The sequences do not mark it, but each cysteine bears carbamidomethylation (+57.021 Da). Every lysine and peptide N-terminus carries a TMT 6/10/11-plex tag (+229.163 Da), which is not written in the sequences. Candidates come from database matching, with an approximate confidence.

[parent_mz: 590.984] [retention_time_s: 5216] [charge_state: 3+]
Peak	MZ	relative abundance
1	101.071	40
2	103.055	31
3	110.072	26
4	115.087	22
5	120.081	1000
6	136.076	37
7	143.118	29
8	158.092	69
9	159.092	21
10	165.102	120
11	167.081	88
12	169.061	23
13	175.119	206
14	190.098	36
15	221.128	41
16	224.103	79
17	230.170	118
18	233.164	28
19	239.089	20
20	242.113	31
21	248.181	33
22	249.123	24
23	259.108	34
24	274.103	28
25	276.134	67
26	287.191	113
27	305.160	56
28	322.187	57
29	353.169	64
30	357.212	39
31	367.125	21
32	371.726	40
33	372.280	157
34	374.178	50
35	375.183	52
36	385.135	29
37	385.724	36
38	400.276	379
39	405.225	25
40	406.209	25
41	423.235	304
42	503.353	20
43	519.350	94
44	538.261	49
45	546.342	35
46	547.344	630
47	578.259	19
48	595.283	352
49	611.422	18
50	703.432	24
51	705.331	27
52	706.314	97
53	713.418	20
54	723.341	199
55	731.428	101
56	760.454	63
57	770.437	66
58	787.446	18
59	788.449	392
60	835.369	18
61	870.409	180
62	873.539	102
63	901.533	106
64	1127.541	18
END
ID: GIFPSGLFQGDTFR
Posterior probability: 99%
Also possible: none
Mods: only the fixed ones; Calculated monoisotopic mass: 1769.9304 Da; Matched intensity: 85%; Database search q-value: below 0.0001; Protein: E3 ubiquitin-protein ligase CBL (Cbl, P22682); Organism: Mus musculus; Precursor neutral mass: 1769.930 Da
Explained peaks: 120.081 immonium F, 547.344 b3, 788.449 b6, 400.276 b2, 595.283 y5, 423.235 y3, 175.119 y1, 723.341 y6, 870.409 y7, 372.280 a2, 230.170 tag ion, 287.191 b1, 901.533 b7, 873.539 a7, 731.428 b5, 706.314 y6-17, 519.350 a3, 224.103 int(PSG-18), 158.092 y1-17, 276.134 int(FQ), 770.437 b6-18, 353.169 y6-18^2+, 760.454 a6, 322.187 y2, 305.160 y2-17, 538.261 y4, 221.128 int(TF-28), 101.071 immonium Q, 242.113 int(PSG), 274.103 int(GDT), 705.331 y6-18, 406.209 y3-17, 405.225 y3-18, 703.432 a5, 249.123 int(TF), 713.418 b5-18, 578.259 y5-17, 1127.541 y10

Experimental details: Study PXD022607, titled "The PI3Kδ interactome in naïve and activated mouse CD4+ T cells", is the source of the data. Derived from Mus musculus. Recorded for this sample: material: CD4+ T cell blasts; extract: streptavidin affinity purification; mixed: p110δ-AviTag vs control pull-down, unstimulated vs TCR-stimulated. The enzyme used for digestion was trypsin. Mass spectrometer: Q Exactive Plus. Fragmentation method: HCD.